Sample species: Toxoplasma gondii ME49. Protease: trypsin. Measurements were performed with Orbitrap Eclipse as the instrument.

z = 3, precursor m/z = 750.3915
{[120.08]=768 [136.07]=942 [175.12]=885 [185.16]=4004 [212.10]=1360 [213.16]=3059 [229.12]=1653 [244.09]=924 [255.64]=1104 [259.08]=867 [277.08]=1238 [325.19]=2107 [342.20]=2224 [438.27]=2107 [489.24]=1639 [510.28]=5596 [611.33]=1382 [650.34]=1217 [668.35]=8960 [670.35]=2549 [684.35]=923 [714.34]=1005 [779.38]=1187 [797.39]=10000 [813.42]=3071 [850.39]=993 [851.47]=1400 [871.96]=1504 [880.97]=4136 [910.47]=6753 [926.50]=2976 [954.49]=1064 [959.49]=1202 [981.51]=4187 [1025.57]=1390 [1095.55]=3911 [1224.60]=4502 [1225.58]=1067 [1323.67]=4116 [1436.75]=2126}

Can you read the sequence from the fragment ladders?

The precursor at m/z 750.3915 with charge 3+ has a neutral mass of 2248.153 Da.

y ions in order from the C-terminus, measured from water plus a proton (19.018):
y1 175.12: +156.10 = R
y ion 510.28: +335.16 = a stretch that the mass alone does not identify
y ion 611.33: +101.05 = T
y ion 668.35: +57.02 = G
y ion 797.39: +129.04 = E
y ion 910.47: +113.08 = L/I
y ion 981.51: +71.04 = A
y ion 1095.55: +114.04 = N
y ion 1224.60: +129.05 = E
y ion 1323.67: +99.07 = V
y ion 1436.75: +113.08 = L/I
Gap between the last y ion and the whole peptide (MH+): 812.41 = a stretch that the mass alone does not identify

b series read N-terminus first; origin at a proton (1.007):
b2 213.16: +212.15 = a gap that could be L/I + V
b3 342.20: +129.04 = E
b4 489.24: +147.04 = M(+15.99)
b ion 813.42: +324.18 = a stretch that the mass alone does not identify
b ion 926.50: +113.08 = L/I
b ion 1025.57: +99.07 = V

Partial sequence: [212.15 Da]EM(+15.99)[324.18 Da]LVENALEGT[335.16 Da]R. Each L may be isoleucine.

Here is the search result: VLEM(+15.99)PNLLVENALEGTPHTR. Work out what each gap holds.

VL accounts for the 212.15 gap (calc. 212.152).
PNL accounts for the 324.18 gap (calc. 324.180).
PHT accounts for the 335.16 gap (calc. 335.159).
Its calculated mass is 2248.152 Da, and the precursor gives 2248.153.

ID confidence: high, 99%
Fragment ions: 175.12 (y(1)); 510.28 (y(4)); 255.64 (y(4)^2); 611.33 (y(5)); 668.35 (y(6)); 797.39 (y(7)); 910.47 (y(8)); 981.51 (y(9)); 1095.55 (y(10)); 1224.60 (y(11)); 1323.67 (y(12)); 1436.75 (y(13)); 880.97 (y(16)^2); 954.49 (y(17)^2); 213.16 (b(2)); 342.20 (b(3)); 489.24 (b(4)); 813.42 (b(7)); 926.50 (b(8)); 1025.57 (b(9)); 650.34 (y(6)-H2O); 779.38 (y(7)-H2O); 871.96 (y(16)-H2O^2); 185.16 (a(2)); 212.10 (PN internal); 229.12 (VE internal); 244.09 (EN internal); 259.08 (EM(+15.99)-H2O internal); 277.08 (EM(+15.99) internal); 325.19 (PNL internal); 438.27 (PNLL internal)